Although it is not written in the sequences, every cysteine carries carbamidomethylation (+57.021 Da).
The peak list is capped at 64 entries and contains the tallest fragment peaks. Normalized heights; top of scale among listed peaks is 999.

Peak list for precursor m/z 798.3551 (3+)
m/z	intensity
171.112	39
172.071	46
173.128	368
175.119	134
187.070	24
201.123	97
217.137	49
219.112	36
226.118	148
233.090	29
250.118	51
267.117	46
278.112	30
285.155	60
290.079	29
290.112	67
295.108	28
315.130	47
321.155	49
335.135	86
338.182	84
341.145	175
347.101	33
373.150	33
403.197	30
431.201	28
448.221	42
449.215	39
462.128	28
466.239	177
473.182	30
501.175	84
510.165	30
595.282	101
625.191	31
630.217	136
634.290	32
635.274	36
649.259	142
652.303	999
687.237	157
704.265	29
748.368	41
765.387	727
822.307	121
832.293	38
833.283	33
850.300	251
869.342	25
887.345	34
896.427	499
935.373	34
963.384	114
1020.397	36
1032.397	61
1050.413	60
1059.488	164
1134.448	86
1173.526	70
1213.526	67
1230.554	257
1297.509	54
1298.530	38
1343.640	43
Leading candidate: TVPQDCEGYIGNYMLGEQYR (confidence 99%)
PTMs: only the fixed ones
Error: -1.2 ppm
Explained intensity: 80%
Bond coverage: 13 of 19
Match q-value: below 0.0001
Measured neutral mass: 2392.043 Da
Peaks accounted for: 171.112 -> internal-IG, 172.071 -> internal-GN, 173.128 -> a2, 175.119 -> y1, 187.070 -> internal-EG, 201.123 -> b2, 226.118 -> internal-PQ, 250.118 -> internal-NY-28, 267.117 -> internal-YM-28, 278.112 -> internal-NY, 285.155 -> internal-IGN, 290.079 -> internal-CE, 295.108 -> internal-YM, 315.130 -> internal-GEQ, 321.155 -> y2-17, 335.135 -> internal-GNY, 338.182 -> y2, 341.145 -> internal-PQD, 347.101 -> internal-CEG, 448.221 -> internal-YIGN, 449.215 -> y3-17, 462.128 -> internal-DCEG, 466.239 -> y3, 501.175 -> internal-PQDC, 510.165 -> internal-CEGY, 595.282 -> y4, 630.217 -> internal-PQDCE, 634.290 -> y5-18, 635.274 -> y5-17, 652.303 -> y5, 687.237 -> internal-PQDCEG, 765.387 -> y6, 869.342 -> b8-18, 887.345 -> b8, 896.427 -> y7, 1032.397 -> b9-18, 1050.413 -> b9, 1059.488 -> y8, 1173.526 -> y9, 1213.526 -> y10-17, 1230.554 -> y10, 1343.640 -> y11

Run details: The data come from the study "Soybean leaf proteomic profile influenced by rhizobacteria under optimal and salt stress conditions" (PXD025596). Taxonomy: Glycine max. Experimental condition: material: leaf; setting: growth chamber, vermiculite; time: 28 days after planting. The enzyme used for digestion was trypsin. The mass spectrometer used for acquisition was Q Exactive HF.